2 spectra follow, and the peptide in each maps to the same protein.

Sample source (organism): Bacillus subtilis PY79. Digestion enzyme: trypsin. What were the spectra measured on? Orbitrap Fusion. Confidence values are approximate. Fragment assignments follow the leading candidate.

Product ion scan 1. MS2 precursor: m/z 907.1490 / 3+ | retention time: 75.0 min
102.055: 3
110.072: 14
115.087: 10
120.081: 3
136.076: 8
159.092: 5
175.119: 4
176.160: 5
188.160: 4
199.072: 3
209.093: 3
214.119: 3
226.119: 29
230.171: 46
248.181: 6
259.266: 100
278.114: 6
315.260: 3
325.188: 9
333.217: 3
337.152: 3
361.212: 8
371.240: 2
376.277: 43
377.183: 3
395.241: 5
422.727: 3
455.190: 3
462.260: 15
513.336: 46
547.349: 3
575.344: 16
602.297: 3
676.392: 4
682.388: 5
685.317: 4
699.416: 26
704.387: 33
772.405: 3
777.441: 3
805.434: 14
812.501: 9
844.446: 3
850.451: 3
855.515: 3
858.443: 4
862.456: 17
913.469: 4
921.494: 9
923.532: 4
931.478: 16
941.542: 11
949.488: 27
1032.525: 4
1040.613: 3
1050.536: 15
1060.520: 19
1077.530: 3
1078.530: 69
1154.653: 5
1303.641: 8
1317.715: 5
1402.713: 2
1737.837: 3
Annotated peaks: 376.277 y1 | 513.336 y2 | 699.416 y3 | 812.501 y4 | 941.542 y5 | 1040.613 y6 | 1154.653 y7 | 1317.715 y8 | 361.212 b1 | 462.260 b2 | 575.344 b3 | 704.387 b4 | 805.434 b5 | 862.456 b6 | 949.488 b7 | 1078.530 b8 | 1303.641 b10 | 1402.713 b11 | 682.388 y3-NH3 | 923.532 y5-H2O | 844.446 b6-H2O | 931.478 b7-H2O | 1060.520 b8-H2O | 333.217 a1 | 547.349 a3 | 676.392 a4 | 777.441 a5 | 921.494 a7 | 1050.536 a8 | 214.119 internal-NV | 226.119 internal-PQ | 278.114 internal-YN | 325.188 internal-PQV | 377.183 internal-VYN | 602.297 internal-PQVYN | 102.055 immonium E | 110.072 immonium H | 136.076 immonium Y | 159.092 immonium W | 230.171 whole tag
Candidate peptides: {"[+229.1629]-MTIETGSEPQVYNVEIWHK[+229.1629]": 0.90}

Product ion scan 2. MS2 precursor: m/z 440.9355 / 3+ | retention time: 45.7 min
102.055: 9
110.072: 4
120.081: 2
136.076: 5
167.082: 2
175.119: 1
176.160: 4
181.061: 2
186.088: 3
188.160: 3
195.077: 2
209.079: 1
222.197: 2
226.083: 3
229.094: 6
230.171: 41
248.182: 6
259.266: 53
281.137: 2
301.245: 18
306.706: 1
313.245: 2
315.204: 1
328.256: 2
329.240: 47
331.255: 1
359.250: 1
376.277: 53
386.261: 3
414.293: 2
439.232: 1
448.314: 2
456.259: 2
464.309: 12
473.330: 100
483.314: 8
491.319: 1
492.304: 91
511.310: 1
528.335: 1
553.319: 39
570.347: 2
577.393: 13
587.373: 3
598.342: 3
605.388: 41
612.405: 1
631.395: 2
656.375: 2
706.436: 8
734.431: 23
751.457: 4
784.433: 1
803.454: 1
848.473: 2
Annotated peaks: 376.277 y1 | 473.330 y2 | 587.373 y3 | 329.240 b1 | 492.304 b2 | 605.388 b3 | 734.431 b4 | 848.473 b5 | 359.250 y1-NH3 | 570.347 y3-NH3 | 301.245 a1 | 464.309 a2 | 577.393 a3 | 706.436 a4 | 102.055 immonium E | 136.076 immonium Y | 230.171 whole tag
Candidate peptides: {"[+229.1629]-VYLENPK[+229.1629]": 0.99}

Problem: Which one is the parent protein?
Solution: Sporulation protein YdcC (ydcC, P96619).

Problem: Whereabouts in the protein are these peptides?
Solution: MTIETGSEPQVYNVEIWHK (52-70), VYLENPK (77-83).

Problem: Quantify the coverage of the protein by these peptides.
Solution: Of 338 residues, they cover 26 (8%).